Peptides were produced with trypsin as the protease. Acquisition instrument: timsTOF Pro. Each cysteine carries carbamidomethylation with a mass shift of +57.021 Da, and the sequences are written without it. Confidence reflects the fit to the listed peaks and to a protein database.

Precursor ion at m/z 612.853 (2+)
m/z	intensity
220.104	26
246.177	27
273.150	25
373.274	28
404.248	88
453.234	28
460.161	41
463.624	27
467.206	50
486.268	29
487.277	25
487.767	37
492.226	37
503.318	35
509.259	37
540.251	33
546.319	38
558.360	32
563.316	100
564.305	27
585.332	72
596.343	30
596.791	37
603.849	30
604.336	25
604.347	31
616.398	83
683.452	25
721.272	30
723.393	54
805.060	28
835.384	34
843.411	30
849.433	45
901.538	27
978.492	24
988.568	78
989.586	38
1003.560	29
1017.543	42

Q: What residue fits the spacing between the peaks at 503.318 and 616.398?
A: Between the peaks lies a gap of 113.080, matching leucine or isoleucine (L/I), for which the residue mass is 113.084.

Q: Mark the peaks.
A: 404.248: y4, 503.318: y5 +V, 616.398: y6 +L, 901.538: y8 +WV, 988.568: y9 +S, 563.316: y10(2+) +H, 273.150: y3-18, 486.268: y9-17(2+), 492.226: b4-18, 1003.560: b9-18, 603.849: p-18(2+), 604.347: p-17(2+)

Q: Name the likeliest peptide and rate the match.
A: VHSWVLVLSGK
P(correct): 99%

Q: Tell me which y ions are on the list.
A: y4, y5, y6, y8, y9 and y10.

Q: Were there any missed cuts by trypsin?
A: Missed cleavages: none.

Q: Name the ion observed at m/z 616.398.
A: That's y6 at m/z 616.398, in other words the last 6 residues (LVLSGK), charge 1+.